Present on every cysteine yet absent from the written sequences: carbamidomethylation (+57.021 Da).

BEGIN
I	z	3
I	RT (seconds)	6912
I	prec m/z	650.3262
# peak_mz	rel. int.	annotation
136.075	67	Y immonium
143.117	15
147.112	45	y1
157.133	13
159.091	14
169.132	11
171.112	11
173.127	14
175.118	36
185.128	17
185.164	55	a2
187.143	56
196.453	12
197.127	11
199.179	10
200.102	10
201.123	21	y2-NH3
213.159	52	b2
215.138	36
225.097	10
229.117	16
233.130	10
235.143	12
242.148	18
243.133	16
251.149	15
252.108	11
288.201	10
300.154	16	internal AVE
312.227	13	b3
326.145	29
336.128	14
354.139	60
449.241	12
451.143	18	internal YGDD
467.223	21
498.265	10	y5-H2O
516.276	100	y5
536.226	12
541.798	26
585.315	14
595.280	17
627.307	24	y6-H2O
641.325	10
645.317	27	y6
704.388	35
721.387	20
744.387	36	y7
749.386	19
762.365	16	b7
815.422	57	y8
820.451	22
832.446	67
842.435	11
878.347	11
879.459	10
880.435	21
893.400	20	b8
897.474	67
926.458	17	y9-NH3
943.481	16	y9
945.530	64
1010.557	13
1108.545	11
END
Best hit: IVVYGDDMLQAVEPNSAK
Chance of being right: 99%
Chemical formula: C85H137N21O29S
Matched intensity: 39%
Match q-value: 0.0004
Protein: Deoxyribonuclease 1 like 4, tandem duplicate 1 (dnase1l4.1, A0A671UKQ4)
Residues: 215-232
Measured neutral mass: 1947.957 Da
Order taken from the database: I1-V2, Y4-D7, P14-A17

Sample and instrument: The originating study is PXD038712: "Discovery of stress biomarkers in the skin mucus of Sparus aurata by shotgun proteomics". The analysed material came from Sparus aurata. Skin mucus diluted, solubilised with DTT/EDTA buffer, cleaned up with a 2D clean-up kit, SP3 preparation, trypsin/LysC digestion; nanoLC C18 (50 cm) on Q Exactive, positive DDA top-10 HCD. Conditions of this sample: material: skin mucus; treatment: repeated net-handling. Enzymatic digestion was performed using trypsin. The mass spectrometer was Q Exactive.